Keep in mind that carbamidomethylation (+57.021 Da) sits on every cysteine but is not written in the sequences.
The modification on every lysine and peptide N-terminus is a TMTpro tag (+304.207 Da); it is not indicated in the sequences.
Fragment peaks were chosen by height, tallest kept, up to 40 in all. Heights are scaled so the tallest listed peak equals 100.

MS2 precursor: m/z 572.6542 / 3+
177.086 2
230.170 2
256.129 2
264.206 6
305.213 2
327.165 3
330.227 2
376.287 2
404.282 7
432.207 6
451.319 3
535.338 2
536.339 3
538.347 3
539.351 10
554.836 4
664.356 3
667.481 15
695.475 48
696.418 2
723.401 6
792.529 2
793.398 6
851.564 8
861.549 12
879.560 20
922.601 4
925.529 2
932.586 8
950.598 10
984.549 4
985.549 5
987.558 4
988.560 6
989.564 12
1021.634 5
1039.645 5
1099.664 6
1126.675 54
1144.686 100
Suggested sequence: SSGQEVQSSAK
Estimated probability: 40%
Neutral mass: 1714.941 Da
Peak identities:
451.319	y1
696.418	y4
664.356	b4
793.398	b5
305.213	cleaved tag

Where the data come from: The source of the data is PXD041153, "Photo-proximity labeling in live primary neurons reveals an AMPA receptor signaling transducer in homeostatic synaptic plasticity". organism=Rattus norvegicus. Recorded for this sample: material: primary neurons. Enzyme used for proteolysis: trypsin. Data were collected on Orbitrap Exploris 480. Multiply charged fragments may be listed at their singly charged m/z, since the data were charge-deconvoluted.